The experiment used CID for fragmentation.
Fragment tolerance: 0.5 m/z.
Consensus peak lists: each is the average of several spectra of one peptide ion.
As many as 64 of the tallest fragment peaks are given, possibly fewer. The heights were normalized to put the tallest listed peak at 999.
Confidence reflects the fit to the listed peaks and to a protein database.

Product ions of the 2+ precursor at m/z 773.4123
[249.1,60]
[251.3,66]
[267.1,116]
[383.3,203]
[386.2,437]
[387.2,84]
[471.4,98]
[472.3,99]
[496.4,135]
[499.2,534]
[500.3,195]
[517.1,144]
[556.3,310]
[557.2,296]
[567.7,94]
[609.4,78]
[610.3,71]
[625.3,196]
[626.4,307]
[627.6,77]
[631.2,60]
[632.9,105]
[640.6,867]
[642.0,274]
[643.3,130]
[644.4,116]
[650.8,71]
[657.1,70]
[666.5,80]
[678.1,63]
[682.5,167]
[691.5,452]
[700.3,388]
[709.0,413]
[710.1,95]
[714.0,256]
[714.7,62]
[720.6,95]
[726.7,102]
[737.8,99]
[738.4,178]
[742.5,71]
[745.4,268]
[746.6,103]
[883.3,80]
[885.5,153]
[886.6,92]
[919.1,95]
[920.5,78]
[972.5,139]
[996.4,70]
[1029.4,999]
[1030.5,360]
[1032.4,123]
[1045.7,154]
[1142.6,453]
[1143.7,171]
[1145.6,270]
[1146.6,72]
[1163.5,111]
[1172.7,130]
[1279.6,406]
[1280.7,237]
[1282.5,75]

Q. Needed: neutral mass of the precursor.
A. 1544.810 Da = 2 × (m/z − 1.00728).

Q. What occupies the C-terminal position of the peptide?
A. K, lysine.

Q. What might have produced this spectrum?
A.
1. EHHLGSFEIIHVK | high, 99%

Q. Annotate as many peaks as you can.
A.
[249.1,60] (b2-H2O)
[251.3,66] (?)
[267.1,116] (b2)
[383.3,203] (y3)
[386.2,437] (b3-H2O)
[387.2,84] (b3-H2O 13C)
[471.4,98] (?)
[472.3,99] (?)
[496.4,135] (y4)
[499.2,534] (b4-H2O)
[500.3,195] (b4-H2O 13C)
[517.1,144] (b4)
[556.3,310] (b5-H2O)
[557.2,296] (?)
[567.7,94] (?)
[609.4,78] (y5)
[610.3,71] (?)
[625.3,196] (?)
[626.4,307] (?)
[627.6,77] (?)
[631.2,60] (?)
[632.9,105] (?)
[640.6,867] (y11++)
[642.0,274] (?)
[643.3,130] (b6-H2O)
[644.4,116] (?)
[650.8,71] (b11++)
[657.1,70] (?)
[666.5,80] (?)
[678.1,63] (?)
[682.5,167] (?)
[691.5,452] (?)
[700.3,388] (?)
[709.0,413] (y12++)
[710.1,95] (?)
[714.0,256] (?)
[714.7,62] (?)
[720.6,95] (?)
[726.7,102] (?)
[737.8,99] (?)
[738.4,178] (y6)
[742.5,71] (?)
[745.4,268] (?)
[746.6,103] (?)
[883.3,80] (?)
[885.5,153] (y7)
[886.6,92] (y7 13C)
[919.1,95] (?)
[920.5,78] (?)
[972.5,139] (y8)
[996.4,70] (?)
[1029.4,999] (y9)
[1030.5,360] (y9 13C)
[1032.4,123] (b9-H2O)
[1045.7,154] (?)
[1142.6,453] (y10)
[1143.7,171] (y10 13C)
[1145.6,270] (b10-H2O)
[1146.6,72] (b10-H2O 13C)
[1163.5,111] (b10)
[1172.7,130] (?)
[1279.6,406] (y11)
[1280.7,237] (y11 13C)
[1282.5,75] (b11-H2O)

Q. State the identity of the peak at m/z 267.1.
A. You are looking at b2 at m/z 267.1, which corresponds to the first 2 residues (EH), charge 1+.

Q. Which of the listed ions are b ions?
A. b2, b4, b10 and b11.

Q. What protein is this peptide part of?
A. Small ribosomal subunit protein eS4B (rps402, Q9USW5), residues 199 to 211 (other genes whose proteins hold it: 2).